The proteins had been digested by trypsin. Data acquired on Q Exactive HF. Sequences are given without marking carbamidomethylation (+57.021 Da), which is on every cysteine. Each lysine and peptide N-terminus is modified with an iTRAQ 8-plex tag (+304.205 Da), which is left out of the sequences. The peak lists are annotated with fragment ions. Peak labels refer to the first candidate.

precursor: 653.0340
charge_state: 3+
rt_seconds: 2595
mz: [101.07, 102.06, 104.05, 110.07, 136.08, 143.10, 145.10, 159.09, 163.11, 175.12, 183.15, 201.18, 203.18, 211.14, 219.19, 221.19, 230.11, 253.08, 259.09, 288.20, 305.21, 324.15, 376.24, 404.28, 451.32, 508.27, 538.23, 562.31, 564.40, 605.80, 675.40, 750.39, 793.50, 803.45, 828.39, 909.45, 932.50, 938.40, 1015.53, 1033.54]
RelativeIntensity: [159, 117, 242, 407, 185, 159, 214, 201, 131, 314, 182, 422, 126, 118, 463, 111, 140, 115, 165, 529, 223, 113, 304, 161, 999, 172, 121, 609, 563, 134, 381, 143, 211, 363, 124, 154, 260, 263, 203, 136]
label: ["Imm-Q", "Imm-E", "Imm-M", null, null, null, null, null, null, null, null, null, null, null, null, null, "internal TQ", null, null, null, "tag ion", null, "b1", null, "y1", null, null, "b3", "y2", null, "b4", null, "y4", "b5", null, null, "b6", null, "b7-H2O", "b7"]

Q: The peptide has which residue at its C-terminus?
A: Lysine [K].

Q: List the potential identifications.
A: AGELQETMTQLK
Chance of being right: 0.99